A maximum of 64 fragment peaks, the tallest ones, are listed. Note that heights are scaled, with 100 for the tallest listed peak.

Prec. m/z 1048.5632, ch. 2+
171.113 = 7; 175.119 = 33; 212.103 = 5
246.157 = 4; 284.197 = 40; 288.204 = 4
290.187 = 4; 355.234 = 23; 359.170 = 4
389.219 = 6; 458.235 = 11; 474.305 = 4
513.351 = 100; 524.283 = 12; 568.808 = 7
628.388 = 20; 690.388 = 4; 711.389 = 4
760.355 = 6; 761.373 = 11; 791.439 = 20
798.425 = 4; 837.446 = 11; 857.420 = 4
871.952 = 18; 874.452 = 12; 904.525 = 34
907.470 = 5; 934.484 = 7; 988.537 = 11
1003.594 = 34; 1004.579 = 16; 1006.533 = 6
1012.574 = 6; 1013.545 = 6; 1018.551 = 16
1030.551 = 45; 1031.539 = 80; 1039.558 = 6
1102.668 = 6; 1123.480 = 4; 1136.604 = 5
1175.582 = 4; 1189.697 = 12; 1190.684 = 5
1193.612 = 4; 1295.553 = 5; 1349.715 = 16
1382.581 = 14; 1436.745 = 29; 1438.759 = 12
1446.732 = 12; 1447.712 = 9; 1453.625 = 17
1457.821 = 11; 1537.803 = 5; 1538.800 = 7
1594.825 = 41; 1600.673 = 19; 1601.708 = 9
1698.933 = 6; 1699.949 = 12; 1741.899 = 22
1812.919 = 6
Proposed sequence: GLLAFGTSC(cam)SVVLYDPLKR (confidence 99%)
Modifications: carbamidomethylation on C9 | Elemental formula: C95H154N24O27S | Error: -0.8 ppm | Cleavages seen: 14 of 18 | Protein match: Elongator complex protein 2 (ELP2, Q6IA86) | Protein positions: 30-48 | Observed mass: 2095.112 Da | Order not fixed by the main ion series: G1-L2, Y14-D15, P16-K18
Fragment annotation:
  171.11 b2
  175.12 y1
  284.20 b3
  355.23 b4
  389.22 LAFG internal
  513.35 y4
  791.44 y6
  904.53 y7
  1003.59 y8
  1039.56 prec-H2O++
  1102.67 y9
  1189.70 y10
  1349.72 y11
  1436.75 y12
  1537.80 y13
  1538.80 y13 13C
  1594.83 y14
  1741.90 y15
  1812.92 y16

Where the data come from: Sample organism: Homo sapiens. Fragmentation by HCD.